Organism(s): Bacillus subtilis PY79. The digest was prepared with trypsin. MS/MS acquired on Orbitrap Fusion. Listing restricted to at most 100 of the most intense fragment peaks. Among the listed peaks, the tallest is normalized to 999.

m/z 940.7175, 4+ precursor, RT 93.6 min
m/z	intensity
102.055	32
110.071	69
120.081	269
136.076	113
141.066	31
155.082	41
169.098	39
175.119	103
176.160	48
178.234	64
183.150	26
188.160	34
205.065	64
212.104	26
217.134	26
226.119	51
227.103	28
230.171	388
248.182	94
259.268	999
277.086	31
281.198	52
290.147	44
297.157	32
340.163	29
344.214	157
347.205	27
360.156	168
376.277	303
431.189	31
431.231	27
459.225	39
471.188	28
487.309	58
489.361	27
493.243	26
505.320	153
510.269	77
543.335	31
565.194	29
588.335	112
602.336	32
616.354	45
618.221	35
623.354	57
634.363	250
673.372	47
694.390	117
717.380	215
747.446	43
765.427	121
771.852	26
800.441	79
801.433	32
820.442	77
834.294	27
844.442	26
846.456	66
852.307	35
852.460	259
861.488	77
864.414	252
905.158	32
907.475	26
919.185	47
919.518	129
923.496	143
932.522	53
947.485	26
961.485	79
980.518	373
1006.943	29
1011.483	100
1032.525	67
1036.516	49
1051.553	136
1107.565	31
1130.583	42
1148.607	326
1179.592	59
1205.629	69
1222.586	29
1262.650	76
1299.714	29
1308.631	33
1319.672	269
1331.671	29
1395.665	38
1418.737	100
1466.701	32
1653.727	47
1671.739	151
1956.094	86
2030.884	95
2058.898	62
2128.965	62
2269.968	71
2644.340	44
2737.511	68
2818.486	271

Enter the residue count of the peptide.
Length: 36 residues.

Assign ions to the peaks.
175.119 = y1, 347.205 = y3, 510.269 = y4, 623.354 = y5, 694.390 = y6, 765.427 = y7, 852.460 = y8, 923.496 = y9, 980.518 = y10, 1051.553 = y11, 1148.607 = y12, 1205.629 = y13, 1262.650 = y14, 1319.672 = y15, 1418.737 = y16, 205.065 = b2, 565.194 = b6, 852.307 = b9, 771.852 = b13++, 1671.739 = b14, 2030.884 = b17, 493.243 = y4-NH3, 141.066 = b2-CH4SO, 618.221 = b7-H2O, 834.294 = b9-H2O, 1653.727 = b14-H2O, 1006.943 = b17-H2O++, 212.104 = internal GGP, 226.119 = internal GPA, 297.157 = internal PAGA, 360.156 = internal PFD, 459.225 = internal PFDV, 602.336 = internal DK(tmt)E, 673.372 = internal ADK(tmt)E, 102.055 = imm E, 120.081 = imm F, 136.076 = imm Y, 230.171 = cleaved tag

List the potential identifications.
M(ox)GSGTDASEFADK(tmt)EPFDVLVVGGGPAGASAAIYTAR
Conf.: confident
Alternative assignments: none in contention

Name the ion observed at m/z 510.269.
The peak at m/z 510.269 is the ion y4, which here means the last 4 residues (YTAR), charge 1+.